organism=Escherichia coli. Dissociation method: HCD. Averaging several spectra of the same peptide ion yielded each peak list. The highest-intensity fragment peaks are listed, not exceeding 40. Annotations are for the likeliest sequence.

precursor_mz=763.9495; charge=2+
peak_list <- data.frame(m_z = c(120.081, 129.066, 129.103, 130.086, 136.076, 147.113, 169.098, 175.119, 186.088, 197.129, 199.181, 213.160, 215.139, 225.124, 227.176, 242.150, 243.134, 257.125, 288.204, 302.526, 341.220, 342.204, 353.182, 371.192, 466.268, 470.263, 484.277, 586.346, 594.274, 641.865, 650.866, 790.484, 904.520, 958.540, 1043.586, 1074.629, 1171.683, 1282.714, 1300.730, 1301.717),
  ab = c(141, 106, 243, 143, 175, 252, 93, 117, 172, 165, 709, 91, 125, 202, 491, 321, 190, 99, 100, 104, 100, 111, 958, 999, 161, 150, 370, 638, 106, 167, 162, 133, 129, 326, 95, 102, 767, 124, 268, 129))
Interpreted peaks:
1171.683: y12
199.181: a2
586.346: y12^2+
227.176: b2
242.150: int(IGA)
1300.730: y13
641.865: y13-18^2+
650.866: y13^2+
790.484: y8
904.520: y9
1301.717: y13 iso1
1282.714: y13-18
1074.629: y11
341.220: int(IGAV)
169.098: y1
Putative IDs:
1. IIEPAVNPALIGAVK with a sodium ion in place of a proton (+21.982 Da); the site is not settled	90%
Source protein: Anaerobic glycerol-3-phosphate dehydrogenase subunit A (glpA, P0A9C0)
Protein's organism: Escherichia coli